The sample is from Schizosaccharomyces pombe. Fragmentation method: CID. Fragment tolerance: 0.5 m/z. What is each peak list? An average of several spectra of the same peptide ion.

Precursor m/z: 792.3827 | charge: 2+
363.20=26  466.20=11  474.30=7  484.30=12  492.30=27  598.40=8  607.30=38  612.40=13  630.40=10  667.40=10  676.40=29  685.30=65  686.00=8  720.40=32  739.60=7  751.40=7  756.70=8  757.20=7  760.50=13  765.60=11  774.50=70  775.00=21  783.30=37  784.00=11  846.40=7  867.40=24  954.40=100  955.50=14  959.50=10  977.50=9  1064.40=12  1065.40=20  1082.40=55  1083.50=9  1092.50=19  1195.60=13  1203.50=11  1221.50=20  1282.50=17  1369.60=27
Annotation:
ion	m/z
y8	954.40
y12(2+)	685.30
y9	1082.40
y5	607.30
prec-H2O(2+)	783.30
y6	720.40
y12-H2O(2+)	676.40
y4	492.30
y12	1369.60
y3	363.20
y7	867.40
b11	1221.50
y9-NH3	1065.40
b10	1092.50
y11	1282.50
y8 13C	955.50
b6-H2O	612.40
y10	1195.60
b5-H2O	484.30
b11-H2O	1203.50
b6	630.40
b9-H2O	959.50
b9	977.50
y9 13C	1083.50
y10(2+)	598.40
b8-H2O	846.40
Matches:
1) TISSLQSM(ox)LDESTR, 99%
PTMs: oxidation on M8
Formula: C63H110N18O27S
Calculated mass: 1582.7509 Da
Share of listed intensity explained: 76%
Backbone bonds with an ion: 10 of 13